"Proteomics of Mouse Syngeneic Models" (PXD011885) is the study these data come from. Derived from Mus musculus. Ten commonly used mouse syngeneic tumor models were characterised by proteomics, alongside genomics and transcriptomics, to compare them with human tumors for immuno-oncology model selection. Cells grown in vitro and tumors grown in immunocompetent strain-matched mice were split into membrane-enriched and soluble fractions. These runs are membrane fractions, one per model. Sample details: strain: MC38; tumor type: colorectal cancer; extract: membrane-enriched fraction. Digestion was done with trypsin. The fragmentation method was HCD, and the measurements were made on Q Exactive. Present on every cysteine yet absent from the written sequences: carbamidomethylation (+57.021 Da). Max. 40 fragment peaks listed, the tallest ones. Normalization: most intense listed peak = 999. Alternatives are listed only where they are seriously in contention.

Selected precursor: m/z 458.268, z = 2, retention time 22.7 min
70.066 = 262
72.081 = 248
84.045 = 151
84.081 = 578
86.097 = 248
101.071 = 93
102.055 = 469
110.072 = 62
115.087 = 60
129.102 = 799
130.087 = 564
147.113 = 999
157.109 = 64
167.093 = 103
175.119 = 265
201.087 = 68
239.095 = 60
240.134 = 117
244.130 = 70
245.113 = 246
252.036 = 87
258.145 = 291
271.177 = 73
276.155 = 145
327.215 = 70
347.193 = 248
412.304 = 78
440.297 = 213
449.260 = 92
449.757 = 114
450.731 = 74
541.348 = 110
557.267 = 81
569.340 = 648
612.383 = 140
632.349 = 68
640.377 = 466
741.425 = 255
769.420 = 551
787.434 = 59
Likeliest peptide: RAVIEAEK
Posterior probability: 99%
PTMs: none; Monoisotopic mass: 914.5185 Da; Matched intensity: 80%; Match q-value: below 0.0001; Protein: Erlin-1 (Erlin1, Q91X78); Position in protein: 215-222; Measured neutral mass: 914.521 Da; Order not shown by the fragments: R1-V3
Identified fragments:
* 147.113 = y1
* 276.155 = y2
* 347.193 = y3
* 327.215 = b3
* 440.297 = b4
* 569.340 = b5
* 640.377 = b6
* 769.420 = b7
* 129.102 = y1-H2O
* 130.087 = y1-NH3
* 258.145 = y2-H2O
* 412.304 = a4
* 541.348 = a5
* 612.383 = a6
* 741.425 = a7
* 449.260 = parent-H2O 2+
* 449.757 = parent-NH3 2+
* 201.087 = internal EA
* 72.081 = V immonium
* 84.045 = E-H2O immonium
* 84.081 = K-NH3 immonium
* 86.097 = L/I immonium
* 102.055 = E immonium